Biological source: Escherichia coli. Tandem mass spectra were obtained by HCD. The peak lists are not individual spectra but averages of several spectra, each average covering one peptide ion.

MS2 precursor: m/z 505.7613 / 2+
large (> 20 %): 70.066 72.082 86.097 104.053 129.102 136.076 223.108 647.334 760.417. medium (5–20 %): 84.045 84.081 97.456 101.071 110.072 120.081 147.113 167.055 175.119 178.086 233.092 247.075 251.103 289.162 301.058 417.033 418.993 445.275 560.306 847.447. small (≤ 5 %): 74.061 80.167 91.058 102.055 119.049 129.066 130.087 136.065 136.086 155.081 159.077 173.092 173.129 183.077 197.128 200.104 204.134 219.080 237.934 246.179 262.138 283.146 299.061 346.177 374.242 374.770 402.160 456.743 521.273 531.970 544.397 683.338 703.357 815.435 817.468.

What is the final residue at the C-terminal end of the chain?
K (lysine).

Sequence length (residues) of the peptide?
It contains 9 residues.

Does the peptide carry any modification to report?
No, none.

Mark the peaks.
147.113,y1
246.179,y2
374.242,y3
445.275,y4
560.306,y5
647.334,y6
760.417,y7
847.447,y8
251.103,b2
129.102,y1-H2O
130.087,y1-NH3
233.092,b2-H2O
346.177,b3-H2O
223.108,a2
200.104,AQ internal
402.160,SDAQ internal
72.082,V immonium
84.045,Q-NH3 immonium
84.081,K-NH3 immonium
86.097,L/I immonium
101.071,Q immonium
136.076,Y immonium

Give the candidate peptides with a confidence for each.
- YSLSDAQVK (0.99)